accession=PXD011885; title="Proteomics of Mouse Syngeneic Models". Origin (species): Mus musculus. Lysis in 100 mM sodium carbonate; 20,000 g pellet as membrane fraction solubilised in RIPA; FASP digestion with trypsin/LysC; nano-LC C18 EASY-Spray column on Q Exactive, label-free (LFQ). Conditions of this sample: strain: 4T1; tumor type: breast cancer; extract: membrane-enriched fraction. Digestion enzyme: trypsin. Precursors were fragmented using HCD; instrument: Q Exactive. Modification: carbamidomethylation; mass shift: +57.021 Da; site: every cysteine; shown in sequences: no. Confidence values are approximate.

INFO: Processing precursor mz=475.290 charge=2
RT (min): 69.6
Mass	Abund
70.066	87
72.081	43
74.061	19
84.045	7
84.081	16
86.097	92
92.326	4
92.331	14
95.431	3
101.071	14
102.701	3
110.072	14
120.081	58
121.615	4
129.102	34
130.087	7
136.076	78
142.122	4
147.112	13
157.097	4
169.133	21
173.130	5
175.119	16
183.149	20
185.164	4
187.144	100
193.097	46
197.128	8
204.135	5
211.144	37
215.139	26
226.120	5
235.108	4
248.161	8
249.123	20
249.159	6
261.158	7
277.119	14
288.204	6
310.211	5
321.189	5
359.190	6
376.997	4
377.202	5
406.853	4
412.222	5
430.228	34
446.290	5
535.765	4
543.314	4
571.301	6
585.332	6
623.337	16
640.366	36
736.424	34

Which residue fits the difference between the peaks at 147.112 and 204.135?
Subtraction gives 57.023, which matches the residue mass of glycine (G) (57.021).

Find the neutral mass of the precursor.
M = (m/z − 1.00728) × 2 = 948.565 Da.

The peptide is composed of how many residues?
Residues: 9.

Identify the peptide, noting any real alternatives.
LPVPLPEGK - 99%

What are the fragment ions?
P immonium: 70.066
V immonium: 72.081
E-H2O immonium: 84.045
K-NH3 immonium: 84.081
L/I immonium: 86.097
y1-H2O: 129.102
y1-NH3: 130.087
y1: 147.112
a2: 183.149
y2: 204.135
b2: 211.144
b3: 310.211
y4-H2O: 412.222
y4: 430.228
y5: 543.314
y6-NH3: 623.337
y6: 640.366

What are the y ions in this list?
y1, y2, y4, y5 and y6.